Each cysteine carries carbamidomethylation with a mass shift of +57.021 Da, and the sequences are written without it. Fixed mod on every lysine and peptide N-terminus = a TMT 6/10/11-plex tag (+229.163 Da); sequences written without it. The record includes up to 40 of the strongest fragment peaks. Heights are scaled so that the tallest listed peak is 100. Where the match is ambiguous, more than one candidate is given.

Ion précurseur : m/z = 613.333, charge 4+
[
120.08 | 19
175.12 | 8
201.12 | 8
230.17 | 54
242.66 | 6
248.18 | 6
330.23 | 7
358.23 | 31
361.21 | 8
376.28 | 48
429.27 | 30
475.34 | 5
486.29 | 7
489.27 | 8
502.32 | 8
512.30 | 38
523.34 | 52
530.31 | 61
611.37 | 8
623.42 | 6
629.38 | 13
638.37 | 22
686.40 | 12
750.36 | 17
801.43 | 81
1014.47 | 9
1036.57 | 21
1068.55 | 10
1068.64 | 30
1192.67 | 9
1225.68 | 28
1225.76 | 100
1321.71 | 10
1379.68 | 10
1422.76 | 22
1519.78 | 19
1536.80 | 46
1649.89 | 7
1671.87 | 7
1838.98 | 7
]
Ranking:
#1 QATVGDINTERPGMLDFK	near certain
Modifications: only the fixed ones
Calculated mass: 2449.3041 Da
Share of listed intensity explained: 70%
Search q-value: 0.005
Peak assignments:
* 120.08 = imm. F
* 201.12 = internal TV
* 230.17 = whole tag
* 330.23 = a1
* 358.23 = b1
* 376.28 = y1
* 429.27 = b2
* 502.32 = a3
* 512.30 = b3-18
* 523.34 = y2
* 530.31 = b3
* 611.37 = b4-18
* 629.38 = b4
* 638.37 = y3
* 686.40 = b5
* 801.43 = b6
* 1036.57 = y7
* 1192.67 = y8
* 1321.71 = y9
* 1422.76 = y10
* 1519.78 = y11-17
* 1536.80 = y11
* 1649.89 = y12

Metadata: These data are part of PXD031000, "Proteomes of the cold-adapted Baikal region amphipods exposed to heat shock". Peptides were produced with trypsin as the protease. Recorded on Q Exactive. The peak lists were processed by MaxQuant, which moves fragments of known charge to their 1+ m/z.